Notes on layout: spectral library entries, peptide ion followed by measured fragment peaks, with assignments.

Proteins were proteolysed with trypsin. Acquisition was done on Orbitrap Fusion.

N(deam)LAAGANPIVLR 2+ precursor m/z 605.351
115.086 (5) (internal-AA-CO)
120.080 (16)
129.102 (21)
130.086 (4)
136.075 (21)
143.081 (4) (internal-AA)
147.113 (6)
155.118 (4)
157.134 (4)
173.453 (4)
175.118 (14) (y1)
183.113 (13)
185.165 (5)
187.144 (6)
197.129 (4)
199.181 (6)
200.102 (5) (internal-AAG)
201.123 (60) (a2)
226.082 (7)
229.118 (54) (b2)
255.134 (10)
288.204 (9) (y2)
300.155 (38) (b3)
325.189 (4) (internal-NPI)
340.162 (5) (internal-GANP)
343.162 (4)
343.199 (10) (a4)
371.193 (9) (b4)
387.269 (4) (y3)
428.215 (4) (b5)
446.273 (4)
453.244 (4)
460.769 (4)
481.236 (4) (b6-H2O)
484.251 (4)
491.293 (6) (y10²⁺)
499.250 (5) (b6)
528.281 (6)
561.298 (8)
597.408 (60) (y5)
623.355 (8)
623.857 (15)
631.323 (11)
658.869 (6)
659.374 (7)
674.373 (7)
678.337 (6)
680.859 (6)
691.348 (5)
692.351 (6)
709.392 (6)
711.450 (36) (y6)
737.398 (10)
745.415 (6)
775.423 (4)
782.485 (15) (y7)
800.938 (4)
820.388 (5)
839.507 (100) (y8)
849.417 (4)
910.545 (58) (y9)
935.470 (4)
981.581 (34) (y10)
1133.537 (4)
Confidence: 99%

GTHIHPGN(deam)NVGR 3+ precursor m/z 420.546
113.070 (8)
120.080 (6)
129.065 (6)
129.102 (60)
130.086 (11)
131.081 (8) (a2)
136.075 (21)
143.117 (12)
147.112 (17)
155.081 (15) (internal-PG)
157.133 (7)
159.075 (8) (b2)
166.060 (7)
173.452 (11)
175.118 (17) (y1)
214.100 (12)
223.154 (13) (internal-HI-CO)
232.140 (14) (y2)
232.628 (11)
240.097 (10)
247.644 (10)
251.149 (25) (internal-HI)
259.644 (6)
260.113 (7)
278.124 (7) (b3-H2O)
296.135 (32) (b3)
310.175 (17)
311.134 (9)
315.649 (7)
318.143 (8)
331.208 (11) (y3)
348.677 (6)
349.167 (7) (y7-NH3²⁺)
357.679 (100) (y7²⁺)
367.198 (15)
367.856 (21) (y10³⁺)
370.198 (29)
381.223 (11) (a4)
388.214 (7)
390.171 (53)
402.671 (6)
409.218 (23) (b4)
411.183 (34)
417.245 (21)
426.214 (6)
445.251 (33) (y4)
464.250 (58)
518.283 (20) (a5)
540.263 (9)
542.271 (7)
546.277 (19) (b5)
548.260 (16)
551.281 (9) (y10²⁺)
560.277 (30) (y5)
580.253 (13)
580.762 (8)
600.306 (20)
601.365 (7)
617.300 (82) (y6)
648.298 (10)
669.360 (6)
678.365 (6)
714.353 (62) (y7)
851.414 (8) (y8)
Confidence: 95%